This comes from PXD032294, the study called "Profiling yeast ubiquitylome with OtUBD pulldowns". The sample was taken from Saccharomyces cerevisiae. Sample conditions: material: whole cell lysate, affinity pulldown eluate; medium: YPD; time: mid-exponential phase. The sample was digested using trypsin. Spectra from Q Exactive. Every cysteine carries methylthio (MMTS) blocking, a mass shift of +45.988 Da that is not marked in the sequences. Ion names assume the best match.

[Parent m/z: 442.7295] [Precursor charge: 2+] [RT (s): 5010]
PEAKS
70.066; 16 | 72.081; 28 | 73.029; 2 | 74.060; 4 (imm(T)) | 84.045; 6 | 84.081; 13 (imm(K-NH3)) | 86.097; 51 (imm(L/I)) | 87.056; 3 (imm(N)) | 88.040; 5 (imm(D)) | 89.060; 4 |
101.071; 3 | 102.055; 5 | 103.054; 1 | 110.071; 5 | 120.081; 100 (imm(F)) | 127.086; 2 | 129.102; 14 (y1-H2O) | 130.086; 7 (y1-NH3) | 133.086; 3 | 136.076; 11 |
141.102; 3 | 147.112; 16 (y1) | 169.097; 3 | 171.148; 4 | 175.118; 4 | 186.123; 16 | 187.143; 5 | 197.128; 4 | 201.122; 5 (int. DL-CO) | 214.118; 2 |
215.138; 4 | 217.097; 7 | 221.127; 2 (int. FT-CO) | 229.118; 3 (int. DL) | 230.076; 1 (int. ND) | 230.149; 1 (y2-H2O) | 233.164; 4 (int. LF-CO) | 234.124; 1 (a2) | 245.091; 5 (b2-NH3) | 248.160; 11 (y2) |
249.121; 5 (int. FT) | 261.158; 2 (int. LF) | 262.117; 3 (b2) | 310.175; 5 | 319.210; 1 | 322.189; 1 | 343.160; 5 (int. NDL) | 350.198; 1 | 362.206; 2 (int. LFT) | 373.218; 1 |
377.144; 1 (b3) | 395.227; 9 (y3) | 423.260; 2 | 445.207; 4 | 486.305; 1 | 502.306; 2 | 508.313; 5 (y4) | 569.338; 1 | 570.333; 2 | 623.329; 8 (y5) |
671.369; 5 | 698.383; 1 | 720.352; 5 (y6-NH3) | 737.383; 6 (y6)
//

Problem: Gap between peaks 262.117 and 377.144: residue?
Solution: A gap of 115.027 fits aspartate (D), residue mass 115.027.

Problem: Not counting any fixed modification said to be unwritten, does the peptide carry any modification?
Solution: The answer is no.

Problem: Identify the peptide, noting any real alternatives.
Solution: FNDLFTK (99%)

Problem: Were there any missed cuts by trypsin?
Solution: No missed cleavages.

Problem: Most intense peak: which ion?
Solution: You are looking at imm(F) at m/z 120.081, which corresponds to the immonium ion of phenylalanine.